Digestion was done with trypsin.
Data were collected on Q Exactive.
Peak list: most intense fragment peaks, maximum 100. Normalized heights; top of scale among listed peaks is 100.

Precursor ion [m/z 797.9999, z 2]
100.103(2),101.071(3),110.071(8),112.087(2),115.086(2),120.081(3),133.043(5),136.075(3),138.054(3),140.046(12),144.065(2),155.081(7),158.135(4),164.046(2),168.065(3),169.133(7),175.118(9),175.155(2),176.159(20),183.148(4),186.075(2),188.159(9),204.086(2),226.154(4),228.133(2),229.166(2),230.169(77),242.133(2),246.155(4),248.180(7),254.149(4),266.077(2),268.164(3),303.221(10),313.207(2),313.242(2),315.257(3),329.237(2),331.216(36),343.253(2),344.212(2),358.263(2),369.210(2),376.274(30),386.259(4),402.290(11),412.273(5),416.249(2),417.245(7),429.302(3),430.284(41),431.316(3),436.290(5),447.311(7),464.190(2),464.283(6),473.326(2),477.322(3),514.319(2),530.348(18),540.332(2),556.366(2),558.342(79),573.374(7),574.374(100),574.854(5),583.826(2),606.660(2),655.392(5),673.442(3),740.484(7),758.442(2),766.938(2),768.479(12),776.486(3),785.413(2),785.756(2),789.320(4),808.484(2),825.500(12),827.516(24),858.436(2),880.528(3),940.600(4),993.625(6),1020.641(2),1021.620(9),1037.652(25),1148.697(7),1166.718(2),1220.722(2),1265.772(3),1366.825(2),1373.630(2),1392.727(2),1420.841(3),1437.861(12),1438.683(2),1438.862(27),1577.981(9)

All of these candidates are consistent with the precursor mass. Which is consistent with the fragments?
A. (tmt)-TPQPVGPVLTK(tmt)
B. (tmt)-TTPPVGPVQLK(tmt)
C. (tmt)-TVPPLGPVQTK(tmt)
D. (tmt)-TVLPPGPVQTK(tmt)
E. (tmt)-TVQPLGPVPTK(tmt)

E fits best.

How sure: very strong, 99%
Assignments:
- 101.071: imm Q
- 155.081: internal GP
- 228.133: internal VQ
- 230.169: cleaved tag
- 254.149: internal GPV
- 268.164: internal PLG
- 303.221: a1
- 331.216: b1
- 358.263: y1-H2O
- 376.274: y1
- 402.290: a2
- 412.273: b2-H2O
- 430.284: b2
- 464.283: internal PLGPV
- 477.322: y2
- 530.348: a3
- 540.332: b3-H2O
- 556.366: y3-H2O
- 558.342: b3
- 574.374: y3
- 655.392: b4
- 673.442: y4
- 740.484: a5
- 768.479: b5
- 825.500: b6
- 827.516: y6
- 940.600: y7
- 993.625: a8
- 1021.620: b8
- 1037.652: y8